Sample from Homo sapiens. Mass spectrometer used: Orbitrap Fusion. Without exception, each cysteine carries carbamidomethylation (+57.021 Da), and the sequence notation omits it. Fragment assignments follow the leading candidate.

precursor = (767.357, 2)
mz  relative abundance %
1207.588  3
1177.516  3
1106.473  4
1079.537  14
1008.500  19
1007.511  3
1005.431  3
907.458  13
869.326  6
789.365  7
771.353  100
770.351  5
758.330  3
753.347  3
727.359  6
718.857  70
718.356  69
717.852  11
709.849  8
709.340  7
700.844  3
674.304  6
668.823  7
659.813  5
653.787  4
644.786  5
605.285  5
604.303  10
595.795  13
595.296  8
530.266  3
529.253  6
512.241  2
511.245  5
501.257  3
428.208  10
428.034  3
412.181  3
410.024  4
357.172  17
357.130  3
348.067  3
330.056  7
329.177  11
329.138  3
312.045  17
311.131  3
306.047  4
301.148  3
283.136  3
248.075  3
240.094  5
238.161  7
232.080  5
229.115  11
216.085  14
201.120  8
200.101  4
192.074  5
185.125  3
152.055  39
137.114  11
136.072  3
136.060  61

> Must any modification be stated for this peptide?
Yes - a heavy SILAC label on K6, phosphorylation on S8 and a heavy SILAC label on R13.

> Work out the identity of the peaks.
185.125 y1 +R[Label:13C(6)15N(4)]; 329.177 y3 +SG; 605.285 y5 +FE; 869.326 y7 +PS[Phospho]; 1005.431 y8 +K[Label:13C(6)15N(2)]; 1106.473 y9 +T; 1177.516 y10 +A; 229.115 b2 +VE; 357.172 b3 +Q; 428.208 b4 +A; 529.253 b5 +T; 674.304 y6-H3PO4; 771.353 y7-H3PO4; 907.458 y8-H3PO4; 1008.500 y9-H3PO4; 1079.537 y10-H3PO4; 1207.588 y11-H3PO4; 604.303 y11-H3PO4++; 644.786 y11-NH3++; 668.823 y12-H3PO4++; 511.245 b5-H2O; 201.120 a2; 501.257 a5; 718.356 p-H3PO4++; 758.330 p-H2O++; 200.101 int QA; 238.161 int TK[Label:13C(6)15N(2)]; 283.136 int QAT-H2O; 301.148 int QAT; 311.131 int EQA-H2O; 329.138 int EQA; 512.241 b5-H2O isotope; 718.857 p-H3PO4++ isotope

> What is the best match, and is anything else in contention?
- VEQATK[Label:13C(6)15N(2)]PS[Phospho]FESGR[Label:13C(6)15N(4)] - 99%

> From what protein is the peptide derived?
RNA-binding motif protein, X chromosome (RBMX, P38159), residues 81 to 93.

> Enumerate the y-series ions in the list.
y1, y3, y5, y7, y8, y9 and y10.